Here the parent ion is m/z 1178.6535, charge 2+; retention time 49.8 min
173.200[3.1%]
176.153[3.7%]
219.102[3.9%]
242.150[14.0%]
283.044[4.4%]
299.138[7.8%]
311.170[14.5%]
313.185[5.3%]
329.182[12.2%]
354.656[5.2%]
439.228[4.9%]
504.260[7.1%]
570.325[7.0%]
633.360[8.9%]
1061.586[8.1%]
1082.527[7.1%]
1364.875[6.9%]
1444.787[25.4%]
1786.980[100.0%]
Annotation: b2 at 242.15, b3-H2O at 311.17, b3 at 329.18, b6 at 570.33, y6 at 633.36, y10 at 1061.59, y17 at 1786.98
Proposed sequence: LQSVAAPLLSSLDSLVEAQTVSK, 60%
Precursor neutral mass: 2355.292 Da

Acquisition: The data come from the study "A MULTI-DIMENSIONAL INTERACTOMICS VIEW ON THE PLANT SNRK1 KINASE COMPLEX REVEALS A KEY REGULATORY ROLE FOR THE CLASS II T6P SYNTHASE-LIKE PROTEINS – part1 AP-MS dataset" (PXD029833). Species of origin: Arabidopsis thaliana. The protease used was trypsin.